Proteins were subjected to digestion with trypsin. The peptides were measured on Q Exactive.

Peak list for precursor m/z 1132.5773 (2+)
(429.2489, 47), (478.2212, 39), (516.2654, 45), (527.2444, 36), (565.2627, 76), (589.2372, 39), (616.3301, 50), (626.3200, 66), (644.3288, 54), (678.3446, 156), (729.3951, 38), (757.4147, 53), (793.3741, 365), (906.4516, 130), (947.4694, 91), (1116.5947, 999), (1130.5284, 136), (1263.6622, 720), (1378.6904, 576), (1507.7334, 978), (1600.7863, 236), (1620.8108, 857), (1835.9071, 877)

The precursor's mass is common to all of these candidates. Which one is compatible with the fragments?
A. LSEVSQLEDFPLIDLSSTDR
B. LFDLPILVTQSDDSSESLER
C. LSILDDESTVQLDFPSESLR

A, i.e. LSEVSQLEDFPLIDLSSTDR. Count the b and y ions that match: 14 for A, 0 for B and 0 for C.

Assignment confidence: 99%
Peak annotations:
478.2212	y4+
516.2654	b5+
565.2627	y5+
616.3301	a6+
626.3200	b6-H2O+
644.3288	b6+
678.3446	y6+
757.4147	b7+
793.3741	y7+
906.4516	y8+
1116.5947	y10+
1130.5284	b10-H2O+
1263.6622	y11+
1378.6904	y12+
1507.7334	y13+
1620.8108	y14+
1835.9071	y16+